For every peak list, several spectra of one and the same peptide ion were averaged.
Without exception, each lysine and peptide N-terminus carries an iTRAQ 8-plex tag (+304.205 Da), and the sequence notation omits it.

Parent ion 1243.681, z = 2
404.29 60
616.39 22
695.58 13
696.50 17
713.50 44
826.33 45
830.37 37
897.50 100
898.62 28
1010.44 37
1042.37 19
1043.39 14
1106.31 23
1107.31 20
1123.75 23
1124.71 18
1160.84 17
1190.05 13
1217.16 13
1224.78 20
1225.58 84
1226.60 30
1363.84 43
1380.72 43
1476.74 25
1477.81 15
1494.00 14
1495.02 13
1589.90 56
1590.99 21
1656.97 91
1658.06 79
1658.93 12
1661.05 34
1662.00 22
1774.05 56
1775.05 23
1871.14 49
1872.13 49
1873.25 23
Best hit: VPDVDYIQELLAIQQQGPR [confident]
Monoisotopic mass: 2485.3483 Da | Explained intensity: 80% | Order not fixed by the main ion series: P2-D3, V4-D5, Q8-E9, Q14-R19
Fragment ions:
713.50,y6+
826.33,y7+
897.50,y8+
1010.44,y9+
1123.75,y10+
1380.72,y12+
1494.00,y13+
1656.97,y14+
1871.14,y16+
1042.37,y18++
404.29,b1+
616.39,b3+
830.37,b5+
1363.84,b9+
1476.74,b10+
1589.90,b11+
1661.05,b12+
1774.05,b13+
695.58,y6-H2O+
696.50,y6-NH3+
898.62,y8+ isotope
1124.71,y10+ isotope
1477.81,b10+ isotope
1495.02,y13+ isotope
1590.99,b11+ isotope
1658.06,y14+ isotope
1662.00,b12+ isotope
1775.05,b13+ isotope
1872.13,y16+ isotope

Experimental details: Taxonomy: Arabidopsis thaliana. The data were collected using CID fragmentation. MS2 resolution: low (0.5 m/z tolerance).